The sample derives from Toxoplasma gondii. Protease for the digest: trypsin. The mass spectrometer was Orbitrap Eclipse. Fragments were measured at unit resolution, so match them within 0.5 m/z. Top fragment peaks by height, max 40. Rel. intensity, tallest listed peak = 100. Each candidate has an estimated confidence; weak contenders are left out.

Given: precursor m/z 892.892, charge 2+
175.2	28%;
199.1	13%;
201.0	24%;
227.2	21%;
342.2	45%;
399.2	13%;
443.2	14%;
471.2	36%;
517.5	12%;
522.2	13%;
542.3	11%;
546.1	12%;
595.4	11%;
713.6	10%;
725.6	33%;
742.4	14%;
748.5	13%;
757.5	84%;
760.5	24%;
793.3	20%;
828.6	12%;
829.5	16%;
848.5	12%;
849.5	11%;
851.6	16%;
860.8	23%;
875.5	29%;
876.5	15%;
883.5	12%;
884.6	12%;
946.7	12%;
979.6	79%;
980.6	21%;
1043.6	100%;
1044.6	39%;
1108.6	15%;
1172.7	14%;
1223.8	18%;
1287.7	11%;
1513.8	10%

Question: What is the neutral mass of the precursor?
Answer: 1783.769 Da = 2 × (m/z − 1.00728).

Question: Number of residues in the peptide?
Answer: Its length is 16 residues.

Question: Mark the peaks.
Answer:
| m/z | ion |
|---|---|
| 175.2 | y1 +R |
| 399.2 | y3 +SH |
| 546.1 | y4 +M(+15.99) |
| 760.5 | y6 +TL |
| 946.7 | y8 +GE |
| 1043.6 | y9 +P |
| 522.2 | y9(2+) |
| 1172.7 | y10 +E |
| 1287.7 | y11 +D |
| 1513.8 | y13 +PE |
| 757.5 | y13(2+) |
| 793.3 | y14(2+) +A |
| 201.0 | b2 +AE |
| 742.4 | b7 |
| 748.5 | y13-H2O(2+) |
| 848.5 | y15-H2O(2+) |
| 595.4 | b6-H2O |
| 1108.6 | b11-H2O |
| 1044.6 | y9+i |

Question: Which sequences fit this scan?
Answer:
1. AEAPEDEPGETLM(+15.99)SHR (confidence 99%)

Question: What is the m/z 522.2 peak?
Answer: m/z 522.2 is labelled y9(2+), which refers to the last 9 residues (PGETLMSHR), charge 2+.